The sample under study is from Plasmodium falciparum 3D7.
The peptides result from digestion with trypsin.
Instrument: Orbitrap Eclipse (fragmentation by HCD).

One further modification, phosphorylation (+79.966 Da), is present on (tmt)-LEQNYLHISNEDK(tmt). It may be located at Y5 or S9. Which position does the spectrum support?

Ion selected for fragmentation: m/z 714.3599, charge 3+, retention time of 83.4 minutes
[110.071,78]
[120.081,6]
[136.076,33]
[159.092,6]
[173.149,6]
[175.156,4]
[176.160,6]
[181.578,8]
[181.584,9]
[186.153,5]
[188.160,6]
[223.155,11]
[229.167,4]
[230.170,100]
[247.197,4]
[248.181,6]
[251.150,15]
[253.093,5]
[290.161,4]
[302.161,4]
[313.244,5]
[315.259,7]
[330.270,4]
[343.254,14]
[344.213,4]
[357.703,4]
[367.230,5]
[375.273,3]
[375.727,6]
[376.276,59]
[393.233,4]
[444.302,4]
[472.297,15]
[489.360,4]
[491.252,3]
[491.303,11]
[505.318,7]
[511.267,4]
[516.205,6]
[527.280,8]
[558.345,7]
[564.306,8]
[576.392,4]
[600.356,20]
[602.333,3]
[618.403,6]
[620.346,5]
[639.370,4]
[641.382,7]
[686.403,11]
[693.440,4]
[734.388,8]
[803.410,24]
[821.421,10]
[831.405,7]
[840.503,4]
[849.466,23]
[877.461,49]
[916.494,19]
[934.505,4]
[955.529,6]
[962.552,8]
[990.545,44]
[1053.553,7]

site: S9 | peptide: (tmt)-LEQNYLHIS(ph)NEDK(tmt). Localization to S9 is in line with b7++ at 564.306, b5 at 877.461 and b6 at 990.545; localization to Y5 is not.

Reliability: confident, 99%
What each peak is: H immonium at 110.07 | Y immonium at 136.08 | int LH-CO at 223.16 | intact tag at 230.17 | int LH at 251.15 | y3-NH3++ at 302.16 | a1 at 315.26 | b1 at 343.25 | y1 at 376.28 | a2 at 444.30 | b2 at 472.30 | y2 at 491.30 | y7-H3PO4++ at 527.28 | b7++ at 564.31 | b3 at 600.36 | y3-H2O at 602.33 | y3 at 620.35 | y4 at 734.39 | y5-H3PO4 at 803.41 | a5 at 849.47 | b5 at 877.46 | y6-H3PO4 at 916.49 | a6 at 962.55 | b6 at 990.55 | y7-H3PO4 at 1053.55